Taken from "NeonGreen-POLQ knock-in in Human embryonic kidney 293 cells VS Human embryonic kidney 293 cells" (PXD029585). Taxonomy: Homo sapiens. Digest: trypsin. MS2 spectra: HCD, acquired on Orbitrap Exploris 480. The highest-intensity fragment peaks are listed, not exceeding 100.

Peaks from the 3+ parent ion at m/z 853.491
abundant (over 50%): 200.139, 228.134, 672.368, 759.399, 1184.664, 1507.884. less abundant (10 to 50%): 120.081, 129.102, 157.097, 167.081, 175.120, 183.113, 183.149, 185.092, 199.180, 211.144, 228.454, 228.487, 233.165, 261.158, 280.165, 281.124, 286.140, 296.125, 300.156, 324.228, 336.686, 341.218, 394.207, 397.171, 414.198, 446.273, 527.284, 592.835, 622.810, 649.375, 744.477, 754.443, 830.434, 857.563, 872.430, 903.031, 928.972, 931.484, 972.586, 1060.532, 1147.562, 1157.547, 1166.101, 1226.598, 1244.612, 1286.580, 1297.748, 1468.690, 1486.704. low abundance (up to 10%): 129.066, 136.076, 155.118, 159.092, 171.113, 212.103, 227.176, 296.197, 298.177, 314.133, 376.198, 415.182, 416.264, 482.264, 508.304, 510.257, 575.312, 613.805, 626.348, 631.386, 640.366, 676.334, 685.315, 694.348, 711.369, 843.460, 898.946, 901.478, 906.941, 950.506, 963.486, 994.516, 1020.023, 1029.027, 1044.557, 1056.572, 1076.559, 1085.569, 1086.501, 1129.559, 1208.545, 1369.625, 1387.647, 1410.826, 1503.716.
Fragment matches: 129.102 [y1-H2O]; 200.139 [a2]; 228.134 [b2]; 280.165 [PSI-H2O internal]; 298.177 [PSI internal]; 300.156 [LGE internal]; 324.228 [IPL internal]; 341.218 [b3]; 414.198 [GELN internal]; 510.257 [b5-NH3]; 527.284 [b5]; 592.835 [y10 2+]; 631.386 [y5]; 640.366 [b6]; 649.375 [y11 2+]; 744.477 [y6]; 754.443 [y13 2+]; 857.563 [y7]; 903.031 [y16 2+]; 972.586 [y8]; 1184.664 [y10]; 1297.748 [y11]; 1410.826 [y12]; 1507.884 [y13]
Best match: NLLGELNPSIPLLPDDILSQIRK (99%)
Mods: none | Chemical formula: C115H196N30O35 | Bond coverage: 13 of 22 | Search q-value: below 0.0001 | From protein: Nesprin-2 (SYNE2, Q8WXH0) | Residues: 2745-2767 | Protein's organism: Homo sapiens | Order taken from the database: N1-L2, G4-E5, P8-I10, P14-D15, S19-K23
Likely interfering peptide: LFTSEEEHLAETVKEILSIPSETASPEASLR [z=4] - 175.120 [y1]; 261.158 [b2]; 446.273 [y4]; 575.312 [y5]; 672.368 [y6]; 759.399 [y7]; 830.434 [y8]; 931.484 [y9]; 1060.532 [y10]; 1147.562 [y11]; 1157.547 [b10]; 1244.612 [y12]; 1486.704 [b13]